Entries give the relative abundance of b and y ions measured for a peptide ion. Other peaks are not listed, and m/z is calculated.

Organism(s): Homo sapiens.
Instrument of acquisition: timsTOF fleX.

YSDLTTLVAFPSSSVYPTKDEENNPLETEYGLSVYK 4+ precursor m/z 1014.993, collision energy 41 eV
496.277 = 990 y4
580.261 = 737 b5
594.793 = 889 y10++
666.382 = 546 y6
699.861 = 717 y12++
756.883 = 1000 y13++
794.393 = 778 b7
829.445 = 515 y7
893.461 = 353 b8
964.499 = 556 b9
1059.536 = 424 y9
1188.578 = 737 y10
1245.090 = 313 y21++

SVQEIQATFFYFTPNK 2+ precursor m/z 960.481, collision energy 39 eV
315.166 = 579 b3
358.208 = 540 y3
444.209 = 1000 b4
459.256 = 724 y4
557.293 = 335 b5
606.325 = 553 y5
685.352 = 809 b6
756.389 = 619 b7
769.388 = 526 y6
857.436 = 506 b8
916.456 = 421 y7
1004.505 = 355 b9
1063.525 = 500 y8
1151.573 = 513 b10
1164.572 = 382 y9
1235.609 = 829 y10
1314.636 = 408 b11
1363.668 = 388 y11
1476.752 = 145 y12
1562.753 = 158 b13
1605.795 = 401 y13

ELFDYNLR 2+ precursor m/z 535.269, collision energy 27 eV
402.246 = 715 y3
505.229 = 509 b4
565.309 = 569 y4
668.293 = 448 b5
680.336 = 914 y5
827.405 = 1000 y6
940.489 = 95 y7

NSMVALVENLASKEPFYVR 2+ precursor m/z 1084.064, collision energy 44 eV
432.191 = 1000 b4
503.228 = 127 b5
810.414 = 823 y6
938.509 = 329 y7
1142.587 = 532 b11
1452.748 = 671 y12
1486.757 = 266 b14

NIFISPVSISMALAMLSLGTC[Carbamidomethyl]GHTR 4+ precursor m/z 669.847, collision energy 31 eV
315.642 = 441 y5++
375.203 = 399 b3
394.677 = 681 y7++
451.219 = 729 y8++
470.247 = 223 y4
488.287 = 372 b4
494.735 = 697 y9++
551.277 = 947 y10++
575.319 = 1000 b5
616.797 = 447 y11++
630.278 = 346 y5
652.316 = 644 y12++
672.372 = 426 b6
708.858 = 681 y13++
731.325 = 154 y6
744.377 = 346 y14++
771.440 = 202 b7
788.347 = 627 y7
809.897 = 229 y15++
853.413 = 500 y16++
858.472 = 277 b8
901.431 = 298 y8
909.955 = 489 y17++
953.471 = 234 y18++
988.463 = 660 y9
1051.531 = 516 y20++
1058.588 = 346 b10
1101.547 = 319 y10
1260.666 = 218 b12
1303.625 = 372 y12
1618.786 = 117 y15

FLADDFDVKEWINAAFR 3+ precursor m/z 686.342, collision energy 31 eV
447.224 = 342 b4
562.251 = 395 b5
567.806 = 697 y9++
578.305 = 585 y5
590.780 = 368 b10++
617.341 = 335 y10++
674.854 = 809 y11++
691.389 = 382 y6
740.361 = 796 b12++
748.388 = 513 y12++
805.902 = 474 y13++
863.415 = 855 y14++
877.468 = 612 y7
898.934 = 1000 y15++
923.415 = 316 b8
955.476 = 480 y16++
1134.605 = 184 y9
1233.674 = 164 y10

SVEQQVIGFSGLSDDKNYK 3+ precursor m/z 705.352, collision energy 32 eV
444.209 = 768 b4
520.256 = 644 y9++
563.772 = 729 y10++
572.267 = 542 b5
637.307 = 798 y11++
665.817 = 558 y12++
667.341 = 434 y5
671.336 = 225 b6
722.359 = 674 y13++
771.894 = 597 y14++
782.368 = 442 y6
784.420 = 171 b7
835.923 = 1000 y15++
869.400 = 372 y7
899.952 = 628 y16++
964.473 = 837 y17++
1126.537 = 302 y10
1330.627 = 465 y12

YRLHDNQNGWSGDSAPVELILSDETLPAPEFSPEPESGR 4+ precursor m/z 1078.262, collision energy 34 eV
545.268 = 703 y5
616.283 = 721 y11++
700.328 = 685 y13++
714.824 = 567 b12++
771.363 = 459 y7
858.395 = 1000 y8
1231.559 = 252 y11
1399.649 = 721 y13
1399.654 = 378 b25++
1512.733 = 108 y14

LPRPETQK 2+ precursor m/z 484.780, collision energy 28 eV
367.245 = 949 b3
376.219 = 810 y3
593.341 = 797 b5
602.314 = 607 y5
694.388 = 544 b6
758.416 = 544 y6
822.447 = 583 b7
855.468 = 1000 y7